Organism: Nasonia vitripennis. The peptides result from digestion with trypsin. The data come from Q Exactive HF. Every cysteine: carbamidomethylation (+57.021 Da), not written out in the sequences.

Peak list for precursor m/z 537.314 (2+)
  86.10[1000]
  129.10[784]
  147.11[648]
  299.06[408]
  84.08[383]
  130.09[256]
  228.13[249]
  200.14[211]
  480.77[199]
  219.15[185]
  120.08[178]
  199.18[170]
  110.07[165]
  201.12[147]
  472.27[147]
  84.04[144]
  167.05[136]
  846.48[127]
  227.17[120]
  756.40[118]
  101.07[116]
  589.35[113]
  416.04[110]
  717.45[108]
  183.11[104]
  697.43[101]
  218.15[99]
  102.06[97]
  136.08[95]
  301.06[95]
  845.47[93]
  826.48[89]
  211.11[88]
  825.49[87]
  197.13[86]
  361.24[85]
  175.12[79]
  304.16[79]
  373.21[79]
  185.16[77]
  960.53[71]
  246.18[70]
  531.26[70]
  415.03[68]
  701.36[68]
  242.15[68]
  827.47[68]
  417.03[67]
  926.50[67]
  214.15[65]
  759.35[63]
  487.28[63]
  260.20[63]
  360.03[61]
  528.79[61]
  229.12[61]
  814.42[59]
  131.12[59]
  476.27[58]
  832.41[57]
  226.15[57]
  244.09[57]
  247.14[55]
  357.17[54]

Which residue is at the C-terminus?
K (lysine).

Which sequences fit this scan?
#1 LNEKLDTLK	99%

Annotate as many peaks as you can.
{"84.04": "immonium E-H2O", "84.08": "immonium K-NH3", "86.10": "immonium L/I", "102.06": "immonium E", "129.10": "y1-H2O", "130.09": "y1-NH3", "147.11": "y1", "200.14": "a2", "211.11": "b2-NH3", "228.13": "b2", "260.20": "y2", "357.17": "b3", "361.24": "y3", "476.27": "y4", "480.77": "y8(2+)", "528.79": "prec-NH3(2+)", "589.35": "y5", "717.45": "y6", "814.42": "b7", "846.48": "y7", "960.53": "y8"}